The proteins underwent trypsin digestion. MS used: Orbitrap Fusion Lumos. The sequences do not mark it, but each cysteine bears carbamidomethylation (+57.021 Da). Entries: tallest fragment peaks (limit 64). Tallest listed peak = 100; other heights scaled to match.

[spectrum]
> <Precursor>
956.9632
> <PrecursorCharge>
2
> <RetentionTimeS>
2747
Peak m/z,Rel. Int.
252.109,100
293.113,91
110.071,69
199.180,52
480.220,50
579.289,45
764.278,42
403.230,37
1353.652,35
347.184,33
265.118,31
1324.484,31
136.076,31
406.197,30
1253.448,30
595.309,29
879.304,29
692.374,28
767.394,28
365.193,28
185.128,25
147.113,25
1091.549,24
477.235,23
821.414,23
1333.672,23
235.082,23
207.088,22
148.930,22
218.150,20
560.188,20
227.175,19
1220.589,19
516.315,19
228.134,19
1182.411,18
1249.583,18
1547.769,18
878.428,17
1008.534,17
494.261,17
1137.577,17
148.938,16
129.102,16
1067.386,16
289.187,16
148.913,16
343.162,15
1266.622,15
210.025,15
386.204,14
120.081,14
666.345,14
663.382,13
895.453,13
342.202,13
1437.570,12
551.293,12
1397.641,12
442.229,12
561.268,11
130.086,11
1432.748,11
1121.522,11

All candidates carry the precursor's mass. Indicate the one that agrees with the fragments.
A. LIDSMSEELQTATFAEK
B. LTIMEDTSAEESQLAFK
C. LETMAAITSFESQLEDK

Answer: A (LIDSMSEELQTATFAEK). b and y ions matched to peaks: 12 for A, 1 for B and 1 for C.

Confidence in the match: almost certain
Peak annotations: 147.113 (y1), 494.261 (y4), 595.309 (y5), 666.345 (y6), 767.394 (y7), 895.453 (y8), 1008.534 (y9), 1137.577 (y10), 1266.622 (y11), 1353.652 (y12), 227.175 (b2), 342.202 (b3), 129.102 (y1-H2O), 130.086 (y1-NH3), 477.235 (y4-NH3), 878.428 (y8-NH3), 1249.583 (y11-NH3), 199.180 (a2), 120.081 (imm. F)